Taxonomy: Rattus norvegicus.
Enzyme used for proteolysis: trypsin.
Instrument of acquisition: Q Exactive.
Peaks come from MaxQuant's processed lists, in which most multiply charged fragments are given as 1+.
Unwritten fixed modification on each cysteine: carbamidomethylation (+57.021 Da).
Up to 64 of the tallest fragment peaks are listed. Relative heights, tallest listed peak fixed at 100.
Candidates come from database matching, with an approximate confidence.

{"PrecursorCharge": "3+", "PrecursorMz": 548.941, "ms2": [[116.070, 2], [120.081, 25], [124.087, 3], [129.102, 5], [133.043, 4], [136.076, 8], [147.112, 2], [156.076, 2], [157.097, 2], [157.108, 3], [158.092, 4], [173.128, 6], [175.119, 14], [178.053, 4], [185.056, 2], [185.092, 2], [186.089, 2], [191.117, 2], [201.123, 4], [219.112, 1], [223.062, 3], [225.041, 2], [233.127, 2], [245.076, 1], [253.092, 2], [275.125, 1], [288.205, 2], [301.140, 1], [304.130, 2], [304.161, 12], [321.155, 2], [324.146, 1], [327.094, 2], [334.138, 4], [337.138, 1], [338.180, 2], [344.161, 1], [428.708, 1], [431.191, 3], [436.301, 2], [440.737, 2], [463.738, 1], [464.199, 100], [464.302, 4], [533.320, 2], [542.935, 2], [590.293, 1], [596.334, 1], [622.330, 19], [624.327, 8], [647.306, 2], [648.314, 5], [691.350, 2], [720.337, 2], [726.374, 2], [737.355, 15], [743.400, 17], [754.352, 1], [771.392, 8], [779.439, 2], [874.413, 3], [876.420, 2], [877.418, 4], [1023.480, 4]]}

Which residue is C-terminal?
Arginine [R].

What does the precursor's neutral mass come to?
1643.801 Da, calculated as (m/z − 1.00728) × 3.

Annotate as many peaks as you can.
175.119 y1 +R, 338.180 y2 +Y, 622.330 y5 +GVQ, 737.355 y6 +N(deam), 874.413 y7 +H, 464.302 b4, 624.327 b5 +C, 771.392 b6 +F, 1023.480 b8 +HN(deam), 590.293 b10^2 +GV, 157.108 y1-H2O, 158.092 y1-NH3, 321.155 y2-NH3, 436.301 a4, 596.334 a5, 743.400 a6, 542.935 p-H2O^3, 120.081 immonium F, 133.043 immonium C(cam), 136.076 immonium Y

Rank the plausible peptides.
RPPLCFHN(deam)GVQYR
Confidence: 99%

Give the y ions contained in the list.
y1, y2, y5, y6 and y7.